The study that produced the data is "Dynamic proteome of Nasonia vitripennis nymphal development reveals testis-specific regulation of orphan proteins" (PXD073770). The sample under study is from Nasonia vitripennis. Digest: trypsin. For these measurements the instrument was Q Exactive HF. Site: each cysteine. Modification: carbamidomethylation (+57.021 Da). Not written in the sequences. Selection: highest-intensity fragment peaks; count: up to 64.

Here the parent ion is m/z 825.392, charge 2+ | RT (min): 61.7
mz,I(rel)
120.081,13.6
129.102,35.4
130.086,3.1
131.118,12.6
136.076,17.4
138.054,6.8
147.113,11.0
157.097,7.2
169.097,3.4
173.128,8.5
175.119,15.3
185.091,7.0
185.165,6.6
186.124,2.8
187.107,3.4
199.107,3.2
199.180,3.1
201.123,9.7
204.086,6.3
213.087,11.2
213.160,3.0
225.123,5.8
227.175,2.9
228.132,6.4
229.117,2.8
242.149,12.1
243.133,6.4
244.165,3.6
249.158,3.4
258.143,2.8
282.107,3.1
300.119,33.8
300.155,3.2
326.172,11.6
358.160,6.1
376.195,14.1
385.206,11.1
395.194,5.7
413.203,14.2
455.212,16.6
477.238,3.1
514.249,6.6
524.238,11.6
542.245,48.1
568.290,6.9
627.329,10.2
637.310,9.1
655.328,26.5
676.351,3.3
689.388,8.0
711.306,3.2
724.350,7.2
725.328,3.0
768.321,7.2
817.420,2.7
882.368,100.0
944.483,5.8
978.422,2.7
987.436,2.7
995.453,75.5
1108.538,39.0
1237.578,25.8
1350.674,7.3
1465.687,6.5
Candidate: SPDLEIIGGGGYDNSR, near certain, 99%
Elemental formula: C69H108N20O27
Calculated monoisotopic mass: 1648.7693 Da
Intensity explained: 76%
Bonds covered: 10 of 15
Protein: Multifunctional fusion protein (A0A7M7LJ07)
Residues: 414-429
Matched peaks: {"136.076": "imm. Y", "157.097": "a2", "175.119": "y1", "185.091": "b2", "199.180": "II-28 internal", "201.123": "DL-28 internal", "213.087": "PD internal", "225.123": "LE-18 internal", "227.175": "II internal", "228.132": "IGG internal", "229.117": "DL internal", "243.133": "LE internal", "282.107": "b3-18", "300.119": "b3", "326.172": "PDL internal", "358.160": "DLE internal", "376.195": "y3", "385.206": "a4", "395.194": "b4-18", "413.203": "b4", "455.212": "PDLE internal", "514.249": "a5", "524.238": "b5-18", "542.245": "b5", "627.329": "a6", "655.328": "b6", "711.306": "y6", "724.350": "y14-18^2+", "768.321": "y7", "882.368": "y9", "978.422": "y10-17", "995.453": "y10", "1108.538": "y11", "1237.578": "y12", "1350.674": "y13", "1465.687": "y14"}